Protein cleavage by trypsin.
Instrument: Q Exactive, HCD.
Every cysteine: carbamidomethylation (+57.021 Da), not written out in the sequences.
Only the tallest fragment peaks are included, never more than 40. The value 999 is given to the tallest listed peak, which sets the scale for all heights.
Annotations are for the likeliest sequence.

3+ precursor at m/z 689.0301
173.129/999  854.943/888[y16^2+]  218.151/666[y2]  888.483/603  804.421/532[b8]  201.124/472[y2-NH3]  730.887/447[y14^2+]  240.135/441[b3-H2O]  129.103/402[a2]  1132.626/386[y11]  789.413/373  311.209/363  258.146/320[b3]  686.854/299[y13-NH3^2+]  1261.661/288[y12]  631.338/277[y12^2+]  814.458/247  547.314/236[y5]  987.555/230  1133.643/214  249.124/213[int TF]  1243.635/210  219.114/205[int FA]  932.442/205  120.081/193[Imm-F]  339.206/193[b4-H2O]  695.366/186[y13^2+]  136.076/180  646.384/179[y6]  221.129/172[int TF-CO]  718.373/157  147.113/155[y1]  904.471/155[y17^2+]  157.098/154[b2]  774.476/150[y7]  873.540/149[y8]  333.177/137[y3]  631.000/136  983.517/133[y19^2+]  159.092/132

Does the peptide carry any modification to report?
No, there is none to report.

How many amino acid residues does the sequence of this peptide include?
20 residues in total.

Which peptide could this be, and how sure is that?
VGTVTFAQEGSDVKVTLDAK (confident, 99%)

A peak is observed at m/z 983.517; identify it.
You are looking at y19^2+ at m/z 983.517, which corresponds to the last 19 residues (GTVTFAQEGSDVKVTLDAK), charge 2+.

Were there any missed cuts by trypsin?
1 found, after K14.

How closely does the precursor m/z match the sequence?
Compared with the calculated m/z (689.0319), the error amounts to -2.6 ppm.